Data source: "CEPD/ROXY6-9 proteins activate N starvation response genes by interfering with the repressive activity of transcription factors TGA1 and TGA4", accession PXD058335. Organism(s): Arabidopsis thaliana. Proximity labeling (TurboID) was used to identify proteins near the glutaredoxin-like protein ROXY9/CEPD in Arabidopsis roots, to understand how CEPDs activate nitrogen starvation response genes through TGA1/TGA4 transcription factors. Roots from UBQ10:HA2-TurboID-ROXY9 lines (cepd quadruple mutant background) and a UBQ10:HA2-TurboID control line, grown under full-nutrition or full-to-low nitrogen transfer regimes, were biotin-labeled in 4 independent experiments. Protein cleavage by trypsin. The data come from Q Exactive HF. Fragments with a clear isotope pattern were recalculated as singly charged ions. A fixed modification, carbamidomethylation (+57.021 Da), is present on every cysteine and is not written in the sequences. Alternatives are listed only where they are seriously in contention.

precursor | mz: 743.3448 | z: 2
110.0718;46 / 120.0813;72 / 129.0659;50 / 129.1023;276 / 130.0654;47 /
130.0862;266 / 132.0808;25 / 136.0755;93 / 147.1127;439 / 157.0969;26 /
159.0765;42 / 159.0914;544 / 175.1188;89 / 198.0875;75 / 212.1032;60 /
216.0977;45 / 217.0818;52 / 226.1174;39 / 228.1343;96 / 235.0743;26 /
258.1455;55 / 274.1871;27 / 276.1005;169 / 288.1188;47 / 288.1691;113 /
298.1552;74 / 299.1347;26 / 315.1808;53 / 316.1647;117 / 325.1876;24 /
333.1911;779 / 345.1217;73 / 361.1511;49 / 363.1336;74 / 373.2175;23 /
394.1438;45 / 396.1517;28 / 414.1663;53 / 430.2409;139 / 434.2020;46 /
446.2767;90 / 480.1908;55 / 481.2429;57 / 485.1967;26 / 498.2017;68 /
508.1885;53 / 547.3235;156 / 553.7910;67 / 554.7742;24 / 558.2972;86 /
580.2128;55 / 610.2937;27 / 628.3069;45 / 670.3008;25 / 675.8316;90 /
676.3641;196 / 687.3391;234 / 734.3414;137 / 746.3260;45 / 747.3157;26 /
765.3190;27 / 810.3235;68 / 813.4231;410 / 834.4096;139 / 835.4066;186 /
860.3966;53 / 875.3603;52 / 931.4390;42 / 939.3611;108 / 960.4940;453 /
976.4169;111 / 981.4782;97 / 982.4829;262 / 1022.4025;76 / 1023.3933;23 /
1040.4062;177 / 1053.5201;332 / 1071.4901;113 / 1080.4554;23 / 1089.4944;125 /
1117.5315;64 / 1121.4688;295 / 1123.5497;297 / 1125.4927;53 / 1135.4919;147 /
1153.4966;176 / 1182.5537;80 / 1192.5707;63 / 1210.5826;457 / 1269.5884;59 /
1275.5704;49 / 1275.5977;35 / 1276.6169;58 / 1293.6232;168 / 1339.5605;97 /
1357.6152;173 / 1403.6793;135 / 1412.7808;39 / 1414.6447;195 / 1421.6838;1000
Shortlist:
1. AGM[Oxidation]SYFHETIWK 0.99
PTMs: oxidation on M3
Elemental formula: C69H96N16O19S
Mass error: -0.5 ppm
Explained intensity: 59%
Bonds covered: 11 of 11
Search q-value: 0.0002
Neutral mass: 1484.675 Da
Order not shown by the fragments: none
Assigned peaks: imm. H = 110.0718 | imm. F = 120.0813 | b2 = 129.0659 | y1-H2O = 129.1023 | y1-NH3 = 130.0862 | imm. Y = 136.0755 | y1 = 147.1127 | imm. W = 159.0914 | b3-CH4SO = 212.1032 | internal-M[Oxidation]S = 235.0743 | b3 = 276.1005 | b4-CH4SO = 299.1347 | y2-H2O = 315.1808 | y2-NH3 = 316.1647 | y2 = 333.1911 | b4-H2O = 345.1217 | b4 = 363.1336 | y3 = 446.2767 | internal-HETI = 481.2429 | b5-H2O = 508.1885 | y4 = 547.3235 | b11^2 = 670.3008 | y5 = 676.3641 | prec-H2O^2 = 734.3414 | b7-CH4SO = 746.3260 | b7 = 810.3235 | y6 = 813.4231 | b8-CH4SO = 875.3603 | b8 = 939.3611 | y7 = 960.4940 | b9-CH4SO = 976.4169 | b9-H2O = 1022.4025 | b9 = 1040.4062 | b10-CH4SO = 1089.4944 | y8 = 1123.5497 | b10-H2O = 1135.4919 | b10 = 1153.4966 | y9-H2O = 1192.5707 | y9 = 1210.5826 | b11-CH4SO = 1275.5704 | y10-CH4SO = 1293.6232 | b11 = 1339.5605 | y10 = 1357.6152 | y11 = 1414.6447